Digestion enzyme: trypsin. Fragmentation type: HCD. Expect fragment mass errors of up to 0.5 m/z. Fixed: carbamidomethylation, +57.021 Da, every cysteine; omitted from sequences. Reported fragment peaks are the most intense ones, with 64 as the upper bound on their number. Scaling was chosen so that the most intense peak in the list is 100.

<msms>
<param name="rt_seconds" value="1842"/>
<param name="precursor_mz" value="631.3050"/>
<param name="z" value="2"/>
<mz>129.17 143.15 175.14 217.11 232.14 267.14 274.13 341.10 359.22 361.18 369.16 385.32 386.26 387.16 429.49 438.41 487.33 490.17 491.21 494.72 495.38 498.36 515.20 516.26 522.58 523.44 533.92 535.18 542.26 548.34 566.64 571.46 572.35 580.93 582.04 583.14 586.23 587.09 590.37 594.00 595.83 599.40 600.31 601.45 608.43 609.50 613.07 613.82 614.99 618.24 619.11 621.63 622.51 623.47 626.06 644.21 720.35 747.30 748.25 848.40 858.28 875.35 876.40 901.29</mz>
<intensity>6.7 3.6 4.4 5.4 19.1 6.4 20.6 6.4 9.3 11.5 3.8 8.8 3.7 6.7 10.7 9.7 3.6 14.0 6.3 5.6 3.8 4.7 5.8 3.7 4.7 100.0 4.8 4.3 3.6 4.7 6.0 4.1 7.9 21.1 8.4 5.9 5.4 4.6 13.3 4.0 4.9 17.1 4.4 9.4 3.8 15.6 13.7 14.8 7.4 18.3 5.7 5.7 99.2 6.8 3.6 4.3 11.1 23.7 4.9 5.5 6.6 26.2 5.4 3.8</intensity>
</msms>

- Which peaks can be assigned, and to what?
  {"175.14": "y(1)", "232.14": "y(2)", "361.18": "y(3)", "490.17": "y(4)", "618.24": "y(5)", "747.30": "y(6)", "875.35": "y(7)", "438.41": "y(7)(2+)", "494.72": "y(8)(2+)", "523.44": "y(9)(2+)", "580.93": "y(10)(2+)", "217.11": "b(2)", "274.13": "b(3)", "387.16": "b(4)", "515.20": "b(5)", "644.21": "b(6)", "901.29": "b(8)", "369.16": "b(4)-H2O", "359.22": "a(4)", "622.51": "precursor-H2O(2+)", "619.11": "y(5) iso1", "748.25": "y(6) iso1", "876.40": "y(7) iso1"}

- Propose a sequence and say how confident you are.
  TDGLQEKEEGR
Confidence: high, 99%
Close rivals: none

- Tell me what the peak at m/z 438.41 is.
  The signal at m/z 438.41 corresponds to y(7)(2+), namely the last 7 residues (QEKEEGR), charge 2+.

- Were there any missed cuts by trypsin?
  n = 1; after K7.